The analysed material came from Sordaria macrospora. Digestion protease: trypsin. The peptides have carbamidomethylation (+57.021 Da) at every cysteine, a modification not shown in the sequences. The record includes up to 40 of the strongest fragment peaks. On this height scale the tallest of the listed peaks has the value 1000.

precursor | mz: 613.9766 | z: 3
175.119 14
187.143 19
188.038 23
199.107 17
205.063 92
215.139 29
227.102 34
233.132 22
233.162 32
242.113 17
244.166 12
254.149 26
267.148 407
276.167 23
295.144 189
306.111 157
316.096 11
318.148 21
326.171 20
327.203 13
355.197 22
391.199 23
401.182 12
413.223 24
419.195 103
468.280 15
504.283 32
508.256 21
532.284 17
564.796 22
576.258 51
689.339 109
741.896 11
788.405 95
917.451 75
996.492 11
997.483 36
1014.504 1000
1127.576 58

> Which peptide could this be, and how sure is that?
FFLTGM[Oxidation]IPEVLM[Dioxidation]HTR, probability 0.90

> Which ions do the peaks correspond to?
175.119 is y1; 187.143 is internal-LT-CO; 199.107 is internal-PE-CO; 205.063 is internal-GM[Oxidation]; 215.139 is internal-LT; 227.102 is internal-PE; 267.148 is a2; 276.167 is y2; 295.144 is b2; 306.111 is internal-TGM[Oxidation]; 318.148 is internal-GM[Oxidation]I; 326.171 is internal-PEV; 413.223 is y3; 419.195 is internal-LTGM[Oxidation]; 576.258 is y4; 689.339 is y5; 788.405 is y6; 917.451 is y7; 996.492 is y8-H2O; 997.483 is y8-NH3; 1014.504 is y8

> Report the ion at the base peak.
m/z: 1014.504 | Ion: y8 | Description: the last 8 residues (PEVLMHTR), charge 1+